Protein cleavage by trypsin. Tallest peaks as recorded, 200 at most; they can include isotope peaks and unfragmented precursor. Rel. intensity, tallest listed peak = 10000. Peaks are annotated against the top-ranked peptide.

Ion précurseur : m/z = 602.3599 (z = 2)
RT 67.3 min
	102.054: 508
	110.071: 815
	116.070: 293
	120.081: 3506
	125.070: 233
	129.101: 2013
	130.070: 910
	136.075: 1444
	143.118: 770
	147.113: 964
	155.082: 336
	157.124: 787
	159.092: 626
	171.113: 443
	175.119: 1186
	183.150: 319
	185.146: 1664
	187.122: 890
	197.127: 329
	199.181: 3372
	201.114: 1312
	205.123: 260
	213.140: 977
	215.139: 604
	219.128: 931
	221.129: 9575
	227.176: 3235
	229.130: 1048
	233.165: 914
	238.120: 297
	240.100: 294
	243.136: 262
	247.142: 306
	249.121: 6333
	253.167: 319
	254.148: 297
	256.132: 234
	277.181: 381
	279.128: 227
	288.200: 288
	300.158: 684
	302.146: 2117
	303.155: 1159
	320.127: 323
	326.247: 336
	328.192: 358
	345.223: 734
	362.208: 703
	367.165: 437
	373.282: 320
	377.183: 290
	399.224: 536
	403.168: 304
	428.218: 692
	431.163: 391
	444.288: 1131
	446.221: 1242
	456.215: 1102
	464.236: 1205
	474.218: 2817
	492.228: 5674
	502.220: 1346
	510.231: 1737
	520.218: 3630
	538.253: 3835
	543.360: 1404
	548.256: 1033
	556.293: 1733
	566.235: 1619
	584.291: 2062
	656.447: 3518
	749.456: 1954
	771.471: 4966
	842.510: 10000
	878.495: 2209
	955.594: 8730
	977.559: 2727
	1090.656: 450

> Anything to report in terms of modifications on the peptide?
No, there is none to report.

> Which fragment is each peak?
842.51 is y8; 221.13 is a2; 955.59 is y9; 249.12 is b2; 771.47 is y7; 656.45 is y6; 120.08 is immonium F; 543.36 is y5; 175.12 is y1; 444.29 is y4; 143.12 is int(GL-CO); 345.22 is y3; 362.21 is b3; 399.22 is int(ADLV); 171.11 is int(GL); 328.19 is y3-NH3; 288.20 is y2

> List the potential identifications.
TFIADLVVGLR (confidence 0.99)

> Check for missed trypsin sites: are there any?
There are none.